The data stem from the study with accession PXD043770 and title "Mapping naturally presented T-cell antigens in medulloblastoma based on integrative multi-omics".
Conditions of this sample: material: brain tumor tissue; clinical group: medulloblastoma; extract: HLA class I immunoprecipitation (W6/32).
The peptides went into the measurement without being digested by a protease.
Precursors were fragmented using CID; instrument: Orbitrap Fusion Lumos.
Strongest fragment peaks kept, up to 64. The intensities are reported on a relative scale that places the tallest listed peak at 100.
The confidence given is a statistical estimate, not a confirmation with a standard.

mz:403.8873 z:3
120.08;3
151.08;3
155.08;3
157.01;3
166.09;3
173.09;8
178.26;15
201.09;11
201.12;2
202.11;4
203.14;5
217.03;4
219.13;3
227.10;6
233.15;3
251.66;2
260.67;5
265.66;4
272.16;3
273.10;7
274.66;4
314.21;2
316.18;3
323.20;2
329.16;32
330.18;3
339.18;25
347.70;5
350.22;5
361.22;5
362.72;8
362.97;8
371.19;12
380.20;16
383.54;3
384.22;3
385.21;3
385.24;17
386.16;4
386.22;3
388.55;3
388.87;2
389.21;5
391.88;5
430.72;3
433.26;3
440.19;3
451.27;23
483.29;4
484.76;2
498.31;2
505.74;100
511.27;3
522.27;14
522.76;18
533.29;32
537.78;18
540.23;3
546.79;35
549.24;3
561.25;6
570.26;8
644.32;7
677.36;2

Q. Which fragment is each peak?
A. 533.29 y5, 380.20 y7(2+) +PE, 430.72 y8(2+) +T, 350.22 b3 +VHL, 451.27 b4 +T, 274.66 b5(2+) +P, 677.36 b6 +E, 339.18 b6(2+), 511.27 b9(2+) +EKS, 546.79 b10(2+) +A, 644.32 y6-H2O, 371.19 y7-H2O(2+), 433.26 b4-H2O, 265.66 b5-H2O(2+), 330.18 b6-H2O(2+), 537.78 b10-H2O(2+)

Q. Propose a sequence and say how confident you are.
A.
1. VHLTPEEKSAV	0.99

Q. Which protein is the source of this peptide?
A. Hemoglobin subunit beta (HBB, P68871), residues 2 to 12.

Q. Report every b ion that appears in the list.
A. b3, b4, b5, b6, b9 and b10.

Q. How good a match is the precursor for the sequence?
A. 0.0 ppm, based on a calculated m/z of 403.8873.